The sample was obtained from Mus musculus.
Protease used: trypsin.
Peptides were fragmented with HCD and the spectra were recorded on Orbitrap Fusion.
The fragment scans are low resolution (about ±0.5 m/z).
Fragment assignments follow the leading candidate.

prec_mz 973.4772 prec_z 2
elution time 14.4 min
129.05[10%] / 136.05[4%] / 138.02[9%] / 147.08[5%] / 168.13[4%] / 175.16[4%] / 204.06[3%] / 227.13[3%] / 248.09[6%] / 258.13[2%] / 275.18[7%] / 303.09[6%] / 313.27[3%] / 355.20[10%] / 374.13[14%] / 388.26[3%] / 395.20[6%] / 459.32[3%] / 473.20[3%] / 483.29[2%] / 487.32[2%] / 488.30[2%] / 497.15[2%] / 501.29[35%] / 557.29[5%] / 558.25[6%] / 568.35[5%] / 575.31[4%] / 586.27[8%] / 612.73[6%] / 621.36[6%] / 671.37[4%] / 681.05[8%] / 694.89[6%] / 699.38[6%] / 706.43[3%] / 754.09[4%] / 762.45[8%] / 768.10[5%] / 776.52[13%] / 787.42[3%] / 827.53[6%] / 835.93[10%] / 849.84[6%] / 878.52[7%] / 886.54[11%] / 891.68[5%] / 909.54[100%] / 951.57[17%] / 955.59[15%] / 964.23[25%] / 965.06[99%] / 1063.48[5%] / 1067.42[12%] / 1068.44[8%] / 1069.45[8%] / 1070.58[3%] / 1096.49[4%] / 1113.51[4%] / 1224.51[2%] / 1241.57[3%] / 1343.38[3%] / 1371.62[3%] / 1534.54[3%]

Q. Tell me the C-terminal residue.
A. It is lysine (K).

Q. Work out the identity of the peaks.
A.
147.08 → y1
248.09 → y2
395.20 → y3
558.25 → y4
1063.48 → y8
313.27 → b2
1113.51 → b9
1241.57 → b10
776.52 → b12 2+
886.54 → y14-H2O 2+
1096.49 → b9-NH3
1224.51 → b10-NH3
1371.62 → b11-NH3
129.05 → a1 or y1-H2O
964.23 → parent-H2O 2+
136.05 → imm(Y)

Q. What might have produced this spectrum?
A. RRANQQETEQFYFTK
Conf.: 99%

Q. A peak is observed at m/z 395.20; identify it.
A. m/z 395.20, ion y3, the last 3 residues (FTK), charge 1+.

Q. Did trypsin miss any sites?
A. 2, C-terminal to R1 and R2.

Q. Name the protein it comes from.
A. SLIT-ROBO Rho GTPase-activating protein 2 (Srgap2, Q91Z67), residues 439 to 453.